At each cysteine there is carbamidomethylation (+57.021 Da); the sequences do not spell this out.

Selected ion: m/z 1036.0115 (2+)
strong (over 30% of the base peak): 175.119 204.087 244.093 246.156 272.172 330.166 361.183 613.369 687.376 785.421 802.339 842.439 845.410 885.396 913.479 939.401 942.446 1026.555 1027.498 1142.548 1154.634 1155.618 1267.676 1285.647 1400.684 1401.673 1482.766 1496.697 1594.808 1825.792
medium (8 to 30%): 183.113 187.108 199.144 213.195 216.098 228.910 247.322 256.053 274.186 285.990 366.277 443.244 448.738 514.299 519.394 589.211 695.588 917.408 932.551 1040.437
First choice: NETDESQIQLAGGDVELPR (99%)
Mods: none
Chemical formula: C85H139N25O35
Precursor error: +10.6 ppm
Matched intensity: 34%
Bond coverage: 11 of 18
Protein: Complexin-3 (Cplx3, Q8R1B5)
Organism: Mus musculus
Assignments:
y11+: 1154.63
y9+: 913.48
y8+: 842.44
y10+: 1026.56
y2+: 272.17
p-NH3++: 1027.50
y5+: 613.37
y1+: 175.12
y7+: 785.42
b2+: 244.09
y15-NH3+: 1594.81
b5+: 589.21
y4+: 514.30
a2+: 216.10

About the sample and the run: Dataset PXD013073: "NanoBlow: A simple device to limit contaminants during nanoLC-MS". Origin (species): Mus musculus. The sample: material: brain tryptic digest; dose: 100 ng peptide injected. Enzyme used for proteolysis: trypsin. Fragmentation by HCD; spectra measured on Q Exactive.